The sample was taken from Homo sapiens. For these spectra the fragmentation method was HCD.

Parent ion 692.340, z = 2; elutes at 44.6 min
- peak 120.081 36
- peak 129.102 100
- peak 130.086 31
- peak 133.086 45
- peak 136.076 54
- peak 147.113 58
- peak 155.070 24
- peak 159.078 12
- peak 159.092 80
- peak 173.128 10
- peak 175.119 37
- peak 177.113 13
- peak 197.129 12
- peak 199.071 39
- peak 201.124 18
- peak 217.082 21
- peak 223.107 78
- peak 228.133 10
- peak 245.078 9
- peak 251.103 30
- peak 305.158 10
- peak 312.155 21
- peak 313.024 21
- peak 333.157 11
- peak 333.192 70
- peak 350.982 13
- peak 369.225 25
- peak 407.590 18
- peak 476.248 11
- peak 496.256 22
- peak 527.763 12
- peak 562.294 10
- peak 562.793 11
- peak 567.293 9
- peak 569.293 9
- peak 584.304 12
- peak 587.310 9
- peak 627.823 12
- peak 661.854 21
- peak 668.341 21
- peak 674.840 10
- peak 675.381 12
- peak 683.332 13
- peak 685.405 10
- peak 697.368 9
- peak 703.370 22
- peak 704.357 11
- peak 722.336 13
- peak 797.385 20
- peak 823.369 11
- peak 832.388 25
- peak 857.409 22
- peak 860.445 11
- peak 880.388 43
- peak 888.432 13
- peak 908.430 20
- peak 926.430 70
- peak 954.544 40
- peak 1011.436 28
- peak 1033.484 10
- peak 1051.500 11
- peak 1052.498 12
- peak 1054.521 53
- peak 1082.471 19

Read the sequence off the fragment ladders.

Charge 2+ and m/z 692.340 put the neutral mass of the precursor at 1382.665 Da.

y ladder, read from the C-terminal end, beginning with water plus a proton (19.018):
y1 147.113: +128.095 = K
y2 333.192: +186.079 = W
y3 496.256: +163.064 = Y
y4 567.293: +71.037 = A
y5 668.341: +101.048 = T
y6 797.385: +129.044 = E
y7 926.430: +129.045 = E
y8 1054.521: +128.091 = K
Going from the last y ion to the whole peptide (MH+): 329.15 = an unread stretch

b-ion series, N-terminus onward, starting at 1.007 (a proton):
b2 217.082: +216.075 = possibly D + T, or E + S
b 587.310: +370.228 = an unread stretch
b 888.432: +301.122 = possibly D + W
b 1051.500: +163.068 = Y
Final b -> MH+ less water: 314.16 = possibly K + W

From b 217.082, y 1054.521 and the neutral mass: 113.08 = L/I

Sequence with mass gaps: (216.075 Da)LKEETAYWK. L stands for leucine or isoleucine, which have the same mass.

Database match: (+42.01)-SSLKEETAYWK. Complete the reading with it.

The gap of 216.075 is (+42.01)-SS, calculated 216.075.
Its calculated mass is 1382.672 Da, and the precursor gives 1382.665.

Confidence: 0.99
Assignments:
y1: 147.11
y2: 333.19
y3: 496.26
y4: 567.29
y5: 668.34
y6: 797.39
y7: 926.43
y8: 1054.52
y8^2: 527.76
y9^2: 584.30
y10^2: 627.82
b2: 217.08
b5: 587.31
b8: 888.43
b9: 1051.50
y1-H2O: 129.10
y1-NH3: 130.09
b2-H2O: 199.07
b3-H2O: 312.16
b5-H2O: 569.29
b9-H2O: 1033.48
int SL-CO: 173.13
int SL: 201.12
Y immonium: 136.08
W immonium: 159.09
b9 isotope: 1052.50